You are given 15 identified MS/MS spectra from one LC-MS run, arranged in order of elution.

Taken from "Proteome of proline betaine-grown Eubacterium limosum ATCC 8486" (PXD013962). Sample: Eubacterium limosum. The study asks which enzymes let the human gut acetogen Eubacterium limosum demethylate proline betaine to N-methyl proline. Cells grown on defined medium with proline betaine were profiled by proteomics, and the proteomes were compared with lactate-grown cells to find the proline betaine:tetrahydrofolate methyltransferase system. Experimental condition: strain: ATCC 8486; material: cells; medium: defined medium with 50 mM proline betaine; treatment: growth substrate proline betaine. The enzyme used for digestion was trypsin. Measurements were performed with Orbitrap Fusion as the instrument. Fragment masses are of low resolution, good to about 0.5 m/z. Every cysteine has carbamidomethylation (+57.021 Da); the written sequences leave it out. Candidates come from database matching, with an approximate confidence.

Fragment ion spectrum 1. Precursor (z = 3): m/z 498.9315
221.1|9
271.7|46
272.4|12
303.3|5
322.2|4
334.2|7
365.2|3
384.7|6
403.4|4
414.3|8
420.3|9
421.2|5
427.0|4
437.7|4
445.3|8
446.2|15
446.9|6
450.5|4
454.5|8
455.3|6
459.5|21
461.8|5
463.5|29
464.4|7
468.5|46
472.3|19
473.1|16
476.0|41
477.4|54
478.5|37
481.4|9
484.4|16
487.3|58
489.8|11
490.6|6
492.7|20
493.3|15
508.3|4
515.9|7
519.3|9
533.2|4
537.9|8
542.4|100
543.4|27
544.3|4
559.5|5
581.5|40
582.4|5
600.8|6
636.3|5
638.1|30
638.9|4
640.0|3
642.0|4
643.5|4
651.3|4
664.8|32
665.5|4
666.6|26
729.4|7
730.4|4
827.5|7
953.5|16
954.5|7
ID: YGLSSKDTTPGQIK
Probability correct: 0.99
Theoretical neutral mass: 1493.7726 Da | Matched intensity: 47% | Species: Eubacterium limosum | Precursor neutral mass: 1493.773 Da
Peak labels: 542.4 [y5] | 477.4 [b9^2] | 468.5 [b9-H2O^2] | 271.7 [y5^2] | 581.5 [y11^2] | 638.1 [y12^2] | 543.4 [y5 13C] | 666.6 [y13^2] | 953.5 [b9] | 493.3 [precursor-H2O^3] | 221.1 [b2] | 445.3 [y4] | 537.9 [y10^2] | 954.5 [b9 13C] | 334.2 [b3] | 636.3 [b6] | 427.0 [b8^2] | 508.3 [b5] | 643.5 [y6]

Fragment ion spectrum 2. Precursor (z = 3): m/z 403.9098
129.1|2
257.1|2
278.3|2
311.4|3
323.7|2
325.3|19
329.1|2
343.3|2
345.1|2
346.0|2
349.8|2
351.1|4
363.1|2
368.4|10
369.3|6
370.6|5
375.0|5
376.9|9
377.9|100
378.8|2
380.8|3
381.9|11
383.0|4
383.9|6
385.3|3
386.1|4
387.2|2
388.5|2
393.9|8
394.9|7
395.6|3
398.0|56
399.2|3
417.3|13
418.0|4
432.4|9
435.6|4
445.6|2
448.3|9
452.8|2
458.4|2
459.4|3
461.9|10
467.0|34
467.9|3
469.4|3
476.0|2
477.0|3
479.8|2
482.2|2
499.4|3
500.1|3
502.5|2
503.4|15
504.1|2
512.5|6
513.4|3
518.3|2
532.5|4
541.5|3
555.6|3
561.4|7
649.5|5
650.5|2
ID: RIIEHLAVMK
Probability correct: 0.99
Theoretical neutral mass: 1208.7063 Da | Matched intensity: 38% | Species: Eubacterium limosum | Precursor neutral mass: 1208.708 Da
Peak labels: 398.0 [precursor-H2O^3] | 467.0 [b8^2] | 325.3 [b5^2] | 417.3 [b7^2] | 381.9 [b6^2] | 461.9 [y8-H2O^2] | 448.3 [y4] | 561.4 [y5] | 512.5 [b4] | 649.5 [b5] | 513.4 [b4 13C] | 650.5 [b5 13C] | 278.3 [y2]

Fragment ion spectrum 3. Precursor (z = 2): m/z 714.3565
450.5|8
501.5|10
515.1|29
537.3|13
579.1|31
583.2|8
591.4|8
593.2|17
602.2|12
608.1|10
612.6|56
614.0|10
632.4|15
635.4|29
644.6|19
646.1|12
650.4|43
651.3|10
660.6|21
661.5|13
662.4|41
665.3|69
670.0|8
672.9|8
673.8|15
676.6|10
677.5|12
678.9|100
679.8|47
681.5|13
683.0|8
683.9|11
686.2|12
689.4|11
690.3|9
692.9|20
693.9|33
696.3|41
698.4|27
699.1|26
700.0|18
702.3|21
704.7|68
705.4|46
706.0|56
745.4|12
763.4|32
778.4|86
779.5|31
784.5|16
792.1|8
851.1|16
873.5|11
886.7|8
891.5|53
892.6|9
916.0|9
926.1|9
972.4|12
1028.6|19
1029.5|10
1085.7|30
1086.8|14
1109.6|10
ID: GTLAGHIIGCESGR
Probability correct: 0.99
Theoretical neutral mass: 1426.6987 Da | Matched intensity: 38% | Precursor neutral mass: 1426.698 Da
Peak labels: 778.4 [y7] | 665.3 [y6] | 891.5 [y8] | 705.4 [precursor-H2O^2] | 650.4 [b7] | 763.4 [b8] | 579.1 [y11^2] | 779.5 [y7 13C] | 1085.7 [y10] | 635.4 [y12^2] | 1028.6 [y9] | 632.4 [b7-H2O] | 1086.8 [y10 13C] | 537.3 [b6] | 745.4 [b8-H2O] | 608.1 [y5] | 1029.5 [y9 13C] | 1109.6 [b11] | 651.3 [b7 13C] | 892.6 [y8 13C]

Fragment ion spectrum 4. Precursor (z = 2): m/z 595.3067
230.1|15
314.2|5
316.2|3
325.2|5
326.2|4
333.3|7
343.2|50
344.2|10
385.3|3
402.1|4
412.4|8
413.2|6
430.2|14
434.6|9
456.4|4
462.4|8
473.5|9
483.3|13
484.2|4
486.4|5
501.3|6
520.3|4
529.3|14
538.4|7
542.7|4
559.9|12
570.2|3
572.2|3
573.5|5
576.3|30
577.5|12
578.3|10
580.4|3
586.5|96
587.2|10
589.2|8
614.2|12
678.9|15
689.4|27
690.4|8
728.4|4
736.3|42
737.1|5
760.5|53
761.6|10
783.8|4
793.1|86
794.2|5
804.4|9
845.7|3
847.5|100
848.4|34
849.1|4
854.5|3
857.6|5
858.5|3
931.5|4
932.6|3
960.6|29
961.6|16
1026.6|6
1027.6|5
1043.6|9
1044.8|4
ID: NDLSALNESVK
Probability correct: 0.99
Theoretical neutral mass: 1188.5986 Da | Matched intensity: 61% | Precursor neutral mass: 1188.599 Da
Peak labels: 847.5 [y8] | 586.5 [precursor-H2O^2] | 760.5 [y7] | 343.2 [b3] | 848.4 [y8 13C] | 576.3 [y5] | 960.6 [y9] | 689.4 [y6] | 961.6 [y9 13C] | 230.1 [b2] | 529.3 [y10-H2O^2] | 430.2 [b4] | 483.3 [b5-H2O] | 761.6 [y7 13C] | 1043.6 [b10] | 690.4 [y6 13C] | 462.4 [y4] | 333.3 [y3] | 538.4 [y10^2] | 501.3 [b5] | 1026.6 [b10-NH3] | 325.2 [b3-H2O] | 728.4 [b7] | 316.2 [y3-NH3]

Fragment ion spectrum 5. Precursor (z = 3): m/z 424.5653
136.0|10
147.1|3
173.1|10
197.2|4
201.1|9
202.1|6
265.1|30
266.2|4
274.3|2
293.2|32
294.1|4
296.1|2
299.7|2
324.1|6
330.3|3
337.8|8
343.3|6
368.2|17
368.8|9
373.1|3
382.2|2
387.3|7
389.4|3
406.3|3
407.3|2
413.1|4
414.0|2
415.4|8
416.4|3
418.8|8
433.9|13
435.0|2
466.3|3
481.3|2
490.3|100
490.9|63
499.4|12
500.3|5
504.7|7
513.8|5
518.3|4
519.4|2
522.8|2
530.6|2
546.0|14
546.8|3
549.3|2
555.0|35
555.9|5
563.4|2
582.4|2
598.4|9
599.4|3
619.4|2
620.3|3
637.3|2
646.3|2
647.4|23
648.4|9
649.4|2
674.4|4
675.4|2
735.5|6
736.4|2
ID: YEIMHVGVPVK
Probability correct: 0.99
Theoretical neutral mass: 1270.6744 Da | Matched intensity: 57% | Precursor neutral mass: 1270.674 Da
Peak labels: 490.3 [y9^2] | 555.0 [y10^2] | 293.2 [b2] | 265.1 [a2] | 368.2 [y7^2] | 546.0 [y10-H2O^2] | 433.9 [y8^2] | 499.4 [y5] | 136.0 [immonium Y] | 598.4 [y6] | 337.8 [b5^2] | 387.3 [b6^2] | 735.5 [y7] | 343.3 [y3] | 513.8 [b9^2] | 500.3 [y5 13C] | 674.4 [b5] | 406.3 [b3] | 599.4 [y6 13C] | 675.4 [b5 13C] | 736.4 [y7 13C]

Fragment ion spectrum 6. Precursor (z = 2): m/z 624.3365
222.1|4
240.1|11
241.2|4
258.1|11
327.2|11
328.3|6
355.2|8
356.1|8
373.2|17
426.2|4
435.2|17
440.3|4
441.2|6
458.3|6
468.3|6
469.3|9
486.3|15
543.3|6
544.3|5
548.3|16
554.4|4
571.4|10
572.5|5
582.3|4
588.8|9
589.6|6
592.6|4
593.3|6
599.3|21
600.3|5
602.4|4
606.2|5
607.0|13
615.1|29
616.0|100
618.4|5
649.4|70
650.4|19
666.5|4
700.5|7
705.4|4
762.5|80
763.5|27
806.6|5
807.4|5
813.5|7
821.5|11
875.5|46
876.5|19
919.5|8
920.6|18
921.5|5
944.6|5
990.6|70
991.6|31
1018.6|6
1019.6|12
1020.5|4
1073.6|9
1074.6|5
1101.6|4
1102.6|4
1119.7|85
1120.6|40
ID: KEDIITLMER
Probability correct: 0.99
Theoretical neutral mass: 1246.6591 Da | Matched intensity: 70% | Species: Eubacterium limosum | Precursor neutral mass: 1246.658 Da
Peak labels: 1119.7 [y9] | 762.5 [y6] | 990.6 [y8] | 649.4 [y5] | 875.5 [y7] | 1120.6 [y9 13C] | 991.6 [y8 13C] | 615.1 [precursor-H2O^2] | 763.5 [y6 13C] | 599.3 [b5] | 876.5 [y7 13C] | 650.4 [y5 13C] | 373.2 [b3] | 435.2 [y3] | 548.3 [y4] | 486.3 [b4] | 258.1 [b2] | 240.1 [b2-H2O] | 571.4 [a5] | 1073.6 [b9] | 469.3 [b4-NH3] | 355.2 [b3-H2O] | 813.5 [b7] | 700.5 [b6] | 468.3 [b4-H2O] | 458.3 [a4] | 944.6 [b8] | 1074.6 [b9 13C] | 600.3 [b5 13C] | 582.3 [b5-NH3] | 1102.6 [y9-NH3] | 1101.6 [y9-H2O]

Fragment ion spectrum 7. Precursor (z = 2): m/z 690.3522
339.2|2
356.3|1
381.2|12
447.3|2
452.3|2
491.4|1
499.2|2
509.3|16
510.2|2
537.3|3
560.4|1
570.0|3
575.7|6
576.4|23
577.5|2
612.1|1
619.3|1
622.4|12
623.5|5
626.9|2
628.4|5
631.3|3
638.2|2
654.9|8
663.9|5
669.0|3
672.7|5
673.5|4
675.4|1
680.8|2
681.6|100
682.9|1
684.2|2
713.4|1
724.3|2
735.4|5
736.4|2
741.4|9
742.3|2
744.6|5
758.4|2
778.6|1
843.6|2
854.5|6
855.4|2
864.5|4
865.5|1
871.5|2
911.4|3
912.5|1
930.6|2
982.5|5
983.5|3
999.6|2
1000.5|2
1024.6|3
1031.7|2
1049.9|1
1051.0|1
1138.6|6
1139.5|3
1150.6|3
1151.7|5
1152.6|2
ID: QLNCEILGASFK
Probability correct: 0.99
Theoretical neutral mass: 1378.6915 Da | Matched intensity: 65% | Precursor neutral mass: 1378.690 Da
Peak labels: 681.6 [precursor-H2O^2] | 509.3 [y5] | 622.4 [y6] | 381.2 [y3] | 741.4 [b6-NH3] | 854.5 [b7-NH3] | 1138.6 [y10] | 735.4 [y7] | 628.4 [b5-NH3] | 982.5 [b9-NH3] | 623.5 [y6 13C] | 864.5 [y8] | 570.0 [y10^2] | 1139.5 [y10 13C] | 1024.6 [y9] | 983.5 [b9-NH3 13C] | 911.4 [b8-NH3] | 510.2 [y5 13C] | 871.5 [b7] | 499.2 [b4-NH3] | 736.4 [y7 13C] | 742.3 [b6-NH3 13C] | 855.4 [b7-NH3 13C] | 865.5 [y8 13C] | 912.5 [b8-NH3 13C]

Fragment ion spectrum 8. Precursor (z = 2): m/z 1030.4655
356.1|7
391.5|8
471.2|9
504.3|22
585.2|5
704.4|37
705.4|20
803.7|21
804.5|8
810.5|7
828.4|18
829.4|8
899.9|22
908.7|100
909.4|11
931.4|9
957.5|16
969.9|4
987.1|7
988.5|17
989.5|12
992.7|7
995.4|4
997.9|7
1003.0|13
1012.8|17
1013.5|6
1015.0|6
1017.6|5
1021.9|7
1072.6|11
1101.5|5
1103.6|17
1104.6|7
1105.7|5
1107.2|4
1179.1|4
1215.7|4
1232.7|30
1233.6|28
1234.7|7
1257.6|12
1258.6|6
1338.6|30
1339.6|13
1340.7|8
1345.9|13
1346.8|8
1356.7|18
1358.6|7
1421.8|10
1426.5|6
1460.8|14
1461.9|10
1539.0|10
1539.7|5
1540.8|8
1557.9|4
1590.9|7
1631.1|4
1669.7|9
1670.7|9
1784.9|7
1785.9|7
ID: EDPEEDIEDGQVSILDEK
Probability correct: 0.99
Theoretical neutral mass: 2058.9117 Da | Matched intensity: 72% | Species: Eubacterium limosum | Precursor neutral mass: 2058.916 Da
Peak labels: 908.7 [y16^2] | 704.4 [y6] | 1232.7 [y11] | 1338.6 [b12-H2O] | 1233.6 [y11 13C] | 504.3 [y4] | 803.7 [y7] | 705.4 [y6 13C] | 1356.7 [b12] | 828.4 [b7] | 988.5 [y9] | 1103.6 [y10] | 957.5 [b8] | 1460.8 [y13] | 1345.9 [y12] | 989.5 [y9 13C] | 1257.6 [b11] | 1072.6 [b9] | 1461.9 [y13 13C] | 471.2 [b4] | 1670.7 [b15 13C] | 1669.7 [b15] | 931.4 [y8] | 1346.8 [y12 13C] | 829.4 [b7 13C] | 391.5 [y3] | 804.5 [y7 13C] | 1785.9 [b16 13C] | 1104.6 [y10 13C] | 810.5 [b7-H2O] | 1784.9 [b16] | 1426.5 [b13-NH3] | 1258.6 [b11 13C] | 1101.5 [a10] | 1539.7 [b14-NH3] | 1215.7 [y11-NH3]

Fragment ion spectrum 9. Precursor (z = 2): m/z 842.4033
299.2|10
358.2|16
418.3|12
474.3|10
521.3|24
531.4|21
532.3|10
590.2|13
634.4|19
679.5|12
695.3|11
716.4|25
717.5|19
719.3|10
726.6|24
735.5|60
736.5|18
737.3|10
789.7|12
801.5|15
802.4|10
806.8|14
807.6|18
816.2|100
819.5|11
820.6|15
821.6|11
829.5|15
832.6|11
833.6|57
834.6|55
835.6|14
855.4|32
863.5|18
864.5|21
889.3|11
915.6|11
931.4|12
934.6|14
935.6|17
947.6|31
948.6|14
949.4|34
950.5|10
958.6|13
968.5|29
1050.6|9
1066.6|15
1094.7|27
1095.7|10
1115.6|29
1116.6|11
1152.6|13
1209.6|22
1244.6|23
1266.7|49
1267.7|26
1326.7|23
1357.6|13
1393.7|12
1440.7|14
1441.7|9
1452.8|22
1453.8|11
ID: CAGEGDFIVTLYNPK
Probability correct: 0.99
Theoretical neutral mass: 1682.7974 Da | Matched intensity: 44% | Species: Eubacterium limosum | Precursor neutral mass: 1682.792 Da
Peak labels: 735.5 [y6] | 833.6 [precursor-H2O^2] | 1266.7 [y11] | 949.4 [b9] | 947.6 [y8] | 1094.7 [y9] | 1267.7 [y11 13C] | 521.3 [y4] | 1326.7 [b12] | 1452.8 [y13] | 1209.6 [y10] | 634.4 [y5] | 736.5 [y6 13C] | 358.2 [y3] | 948.6 [y8 13C] | 1440.7 [b13] | 590.2 [b6] | 931.4 [b9-H2O] | 418.3 [b4] | 1453.8 [y13 13C] | 474.3 [y8^2] | 719.3 [b7-H2O] | 1095.7 [y9 13C] | 950.5 [b9 13C] | 1441.7 [b13 13C] | 1050.6 [b10]

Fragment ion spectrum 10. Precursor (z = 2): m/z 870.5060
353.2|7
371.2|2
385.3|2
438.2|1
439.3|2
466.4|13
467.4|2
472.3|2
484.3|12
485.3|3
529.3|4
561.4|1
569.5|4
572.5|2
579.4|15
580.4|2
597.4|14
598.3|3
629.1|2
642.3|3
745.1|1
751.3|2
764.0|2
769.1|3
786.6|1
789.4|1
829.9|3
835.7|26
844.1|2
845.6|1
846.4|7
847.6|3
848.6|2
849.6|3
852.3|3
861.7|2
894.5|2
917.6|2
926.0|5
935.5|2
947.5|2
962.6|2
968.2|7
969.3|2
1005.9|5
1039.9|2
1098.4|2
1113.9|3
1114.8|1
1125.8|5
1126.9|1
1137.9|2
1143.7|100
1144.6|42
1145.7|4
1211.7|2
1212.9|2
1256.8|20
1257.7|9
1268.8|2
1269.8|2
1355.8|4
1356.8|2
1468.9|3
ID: IGITVIPEAGFIGSLPR
Probability correct: 0.99
Theoretical neutral mass: 1738.9982 Da | Matched intensity: 69% | Precursor neutral mass: 1738.997 Da
Peak labels: 1143.7 [y11] | 1144.6 [y11 13C] | 1256.8 [y12] | 579.4 [b6-H2O] | 597.4 [b6] | 466.4 [b5-H2O] | 484.3 [b5] | 1257.7 [y12 13C] | 846.4 [y8] | 569.5 [a6] | 529.3 [y5] | 598.3 [b6 13C] | 1468.9 [b15] | 642.3 [y6] | 847.6 [y8 13C] | 485.3 [b5 13C] | 894.5 [b9] | 1211.7 [b12] | 861.7 [precursor-H2O^2] | 917.6 [y9] | 580.4 [b6-H2O 13C] | 467.4 [b5-H2O 13C] | 472.3 [y4] | 1268.8 [b13] | 1269.8 [b13 13C] | 1212.9 [b12 13C]

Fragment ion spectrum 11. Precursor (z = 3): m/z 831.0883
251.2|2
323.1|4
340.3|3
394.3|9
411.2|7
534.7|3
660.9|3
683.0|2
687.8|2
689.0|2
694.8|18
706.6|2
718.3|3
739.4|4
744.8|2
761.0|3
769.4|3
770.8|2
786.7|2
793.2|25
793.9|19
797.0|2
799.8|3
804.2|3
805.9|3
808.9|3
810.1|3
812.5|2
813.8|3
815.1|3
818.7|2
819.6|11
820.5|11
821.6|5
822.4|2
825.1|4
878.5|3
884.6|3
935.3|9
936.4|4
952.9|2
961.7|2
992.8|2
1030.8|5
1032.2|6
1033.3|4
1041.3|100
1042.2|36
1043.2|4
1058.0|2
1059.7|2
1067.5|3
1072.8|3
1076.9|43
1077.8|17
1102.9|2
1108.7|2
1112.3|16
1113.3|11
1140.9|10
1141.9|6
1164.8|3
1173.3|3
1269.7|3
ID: NPGAAPDLQNLMSDLHETVEVLK
Probability correct: 0.99
Theoretical neutral mass: 2490.2424 Da | Matched intensity: 53% | Precursor neutral mass: 2490.243 Da
Peak labels: 1041.3 [y18^2] | 1076.9 [y19^2] | 793.2 [y22^3] | 694.8 [y18^3] | 1112.3 [y20^2] | 1140.9 [y21^2] | 935.3 [y16^2] | 394.3 [b5-NH3] | 411.2 [b5] | 323.1 [b4-NH3] | 878.5 [y15^2] | 1173.3 [b22^2] | 340.3 [b4] | 1269.7 [y11] | 769.4 [b15^2] | 992.8 [y17^2]

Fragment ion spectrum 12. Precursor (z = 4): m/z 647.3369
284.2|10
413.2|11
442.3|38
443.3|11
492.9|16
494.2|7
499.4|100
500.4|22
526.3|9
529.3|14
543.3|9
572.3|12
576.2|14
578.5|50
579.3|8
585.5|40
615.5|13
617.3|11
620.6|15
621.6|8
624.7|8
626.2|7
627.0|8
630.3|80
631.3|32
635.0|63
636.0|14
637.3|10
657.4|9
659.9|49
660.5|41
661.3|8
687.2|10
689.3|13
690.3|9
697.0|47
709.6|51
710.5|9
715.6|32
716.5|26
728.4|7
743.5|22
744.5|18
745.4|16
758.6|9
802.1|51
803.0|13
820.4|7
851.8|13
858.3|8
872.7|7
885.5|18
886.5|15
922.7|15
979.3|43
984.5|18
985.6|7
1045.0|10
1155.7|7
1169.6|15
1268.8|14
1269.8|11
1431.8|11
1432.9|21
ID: AADALSWGLVNAVYPADELMPAALK
Probability correct: 0.99
Theoretical neutral mass: 2585.3200 Da | Matched intensity: 64% | Precursor neutral mass: 2585.318 Da
Peak labels: 499.4 [y5] | 630.3 [y6] | 635.0 [b13^2] | 709.6 [y13^2] | 802.1 [y15^2] | 578.5 [y11^2] | 659.9 [y12^2] | 979.3 [b19^2] | 585.5 [b12^2] | 442.3 [b5] | 631.3 [y6 13C] | 743.5 [y7] | 500.4 [y5 13C] | 984.5 [b10] | 885.5 [b9] | 492.9 [b10^2] | 1169.6 [b12] | 922.7 [b18^2] | 529.3 [b6] | 1268.8 [b13] | 851.8 [y16^2] | 1431.8 [b14] | 1269.8 [b13 13C] | 443.3 [b5 13C] | 1045.0 [b20^2] | 858.3 [b17^2] | 1155.7 [y11] | 872.7 [y8] | 985.6 [b10 13C]

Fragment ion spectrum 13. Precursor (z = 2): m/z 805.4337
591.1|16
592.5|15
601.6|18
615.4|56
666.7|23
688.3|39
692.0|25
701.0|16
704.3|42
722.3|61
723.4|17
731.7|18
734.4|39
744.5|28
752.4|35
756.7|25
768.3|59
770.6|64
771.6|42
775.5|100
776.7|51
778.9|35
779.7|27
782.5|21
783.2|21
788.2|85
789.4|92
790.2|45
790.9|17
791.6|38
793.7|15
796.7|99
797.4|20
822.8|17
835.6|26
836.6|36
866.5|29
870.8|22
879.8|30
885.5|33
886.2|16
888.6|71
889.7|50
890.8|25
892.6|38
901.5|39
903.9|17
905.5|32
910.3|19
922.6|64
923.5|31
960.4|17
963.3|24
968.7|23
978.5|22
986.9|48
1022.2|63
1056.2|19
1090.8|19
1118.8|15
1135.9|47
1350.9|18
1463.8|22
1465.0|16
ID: DYWGSILSPLAFIK
Probability correct: 0.99
Theoretical neutral mass: 1608.8552 Da | Matched intensity: 31% | Precursor neutral mass: 1608.853 Da
Peak labels: 775.5 [y7] | 796.7 [precursor-H2O^2] | 888.6 [y8] | 922.6 [b8] | 722.3 [b6] | 776.7 [y7 13C] | 889.7 [y8 13C] | 704.3 [b6-H2O] | 688.3 [y6] | 923.5 [b8 13C] | 835.6 [b7] | 666.7 [y12^2] | 1463.8 [b13] | 723.4 [b6 13C]

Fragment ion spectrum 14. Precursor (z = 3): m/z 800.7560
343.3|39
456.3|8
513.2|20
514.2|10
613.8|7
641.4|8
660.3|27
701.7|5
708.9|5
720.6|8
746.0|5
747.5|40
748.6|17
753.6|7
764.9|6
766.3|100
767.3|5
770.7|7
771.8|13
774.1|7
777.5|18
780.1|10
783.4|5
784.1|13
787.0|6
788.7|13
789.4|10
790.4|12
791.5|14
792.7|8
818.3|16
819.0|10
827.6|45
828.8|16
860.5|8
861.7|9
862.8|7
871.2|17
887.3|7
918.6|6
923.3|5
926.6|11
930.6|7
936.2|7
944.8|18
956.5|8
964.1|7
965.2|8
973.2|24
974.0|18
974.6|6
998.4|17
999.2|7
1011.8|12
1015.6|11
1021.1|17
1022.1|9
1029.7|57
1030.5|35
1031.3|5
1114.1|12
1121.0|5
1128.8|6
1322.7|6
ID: EIYPDIHITSGLSNISFGLPAR
Probability correct: 0.90
Theoretical neutral mass: 2399.2485 Da | Matched intensity: 42% | Species: Eubacterium limosum | Precursor neutral mass: 2399.246 Da
Peak labels: 1029.7 [b19^2] | 827.6 [b15^2] | 747.5 [y7] | 343.3 [y3] | 660.3 [y6] | 973.2 [b18^2] | 513.2 [y5] | 944.8 [b17^2] | 998.4 [y19^2] | 748.6 [y7 13C] | 871.2 [b16^2] | 818.3 [b15-H2O^2] | 956.5 [y9-H2O] | 860.5 [y8] | 456.3 [y4] | 613.8 [b11^2] | 964.1 [b18-H2O^2] | 974.6 [y9]

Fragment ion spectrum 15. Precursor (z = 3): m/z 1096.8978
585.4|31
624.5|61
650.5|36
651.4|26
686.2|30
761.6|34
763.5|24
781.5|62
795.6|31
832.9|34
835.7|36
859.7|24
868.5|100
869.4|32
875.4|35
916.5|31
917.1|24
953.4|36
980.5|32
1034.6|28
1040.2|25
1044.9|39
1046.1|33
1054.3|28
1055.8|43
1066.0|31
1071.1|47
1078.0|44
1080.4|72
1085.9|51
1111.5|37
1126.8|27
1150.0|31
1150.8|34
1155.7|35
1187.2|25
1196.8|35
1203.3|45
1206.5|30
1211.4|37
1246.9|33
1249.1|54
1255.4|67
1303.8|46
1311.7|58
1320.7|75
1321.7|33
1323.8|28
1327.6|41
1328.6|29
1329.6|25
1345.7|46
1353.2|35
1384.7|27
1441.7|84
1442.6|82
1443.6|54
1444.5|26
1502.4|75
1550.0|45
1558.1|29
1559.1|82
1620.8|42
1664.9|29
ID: KIETLPIPVIAAVNGFALGGGCELSMSCDIR
Probability correct: 0.99
Theoretical neutral mass: 3287.6716 Da | Matched intensity: 29% | Precursor neutral mass: 3287.672 Da
Peak labels: 868.5 [y7] | 1441.7 [y13] | 1442.6 [y13 13C] | 781.5 [y6] | 1327.6 [y11] | 1211.4 [b24^2] | 953.4 [b19^2] | 650.5 [y5] | 832.9 [b16^2] | 1246.9 [b12] | 869.4 [y7 13C] | 1150.0 [y22^2] | 585.4 [b5] | 795.6 [b7] | 1558.1 [b30^2] | 1328.6 [y11 13C] | 1384.7 [y12] | 763.5 [y6-H2O]